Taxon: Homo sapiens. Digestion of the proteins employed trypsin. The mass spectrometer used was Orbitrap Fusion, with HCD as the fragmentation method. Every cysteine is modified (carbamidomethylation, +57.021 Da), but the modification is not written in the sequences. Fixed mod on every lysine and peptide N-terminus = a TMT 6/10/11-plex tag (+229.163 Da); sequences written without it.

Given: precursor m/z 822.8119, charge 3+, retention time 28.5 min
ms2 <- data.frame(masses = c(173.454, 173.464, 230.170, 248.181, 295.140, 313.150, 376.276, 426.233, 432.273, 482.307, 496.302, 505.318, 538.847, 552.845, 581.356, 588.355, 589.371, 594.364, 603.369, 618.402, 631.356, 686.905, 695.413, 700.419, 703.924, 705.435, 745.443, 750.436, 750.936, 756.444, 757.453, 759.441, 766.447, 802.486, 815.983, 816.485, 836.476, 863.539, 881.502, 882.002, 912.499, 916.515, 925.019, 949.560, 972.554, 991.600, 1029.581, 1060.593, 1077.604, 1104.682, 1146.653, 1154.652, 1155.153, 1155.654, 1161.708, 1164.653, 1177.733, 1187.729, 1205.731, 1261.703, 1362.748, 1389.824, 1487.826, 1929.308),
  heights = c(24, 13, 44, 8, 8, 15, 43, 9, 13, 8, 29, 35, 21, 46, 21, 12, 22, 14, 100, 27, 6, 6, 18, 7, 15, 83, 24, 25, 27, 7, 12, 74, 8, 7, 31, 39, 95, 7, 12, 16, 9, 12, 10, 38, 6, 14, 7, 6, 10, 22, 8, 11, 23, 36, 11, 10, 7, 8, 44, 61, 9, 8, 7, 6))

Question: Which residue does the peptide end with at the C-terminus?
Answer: Lysine (K)

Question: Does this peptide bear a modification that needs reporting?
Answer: None.

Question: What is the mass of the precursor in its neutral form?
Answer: The expression (m/z − 1.00728) × 3 evaluates to 2465.414 Da.

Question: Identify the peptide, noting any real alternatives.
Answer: FKEQLTPSQIMSLEK, 99%

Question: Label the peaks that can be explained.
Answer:
376.276 y1+
505.318 y2+
618.402 y3+
705.435 y4+
836.476 y5+
949.560 y6+
1164.653 y8+
1261.703 y9+
631.356 y9++
1362.748 y10+
863.539 b3+
432.273 b3++
991.600 b4+
496.302 b4++
1104.682 b5+
552.845 b5++
1205.731 b6+
603.369 b6++
1389.824 b8+
695.413 b8++
759.441 b9++
815.983 b10++
881.502 b11++
925.019 b12++
1060.593 y7-NH3+
1187.729 b6-H2O+
594.364 b6-H2O++
686.905 b8-NH3++
750.436 b9-H2O++
972.554 b13-H2O++
1177.733 a6+
295.140 PSQ-H2O internal
313.150 PSQ internal
426.233 PSQI internal
230.170 tag ion
750.936 b9-H2O++ isotope
816.485 b10++ isotope
882.002 b11++ isotope

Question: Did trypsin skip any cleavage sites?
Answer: Yes: after K2 (1 in all).

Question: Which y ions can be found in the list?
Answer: y1, y2, y3, y4, y5, y6, y8, y9 and y10.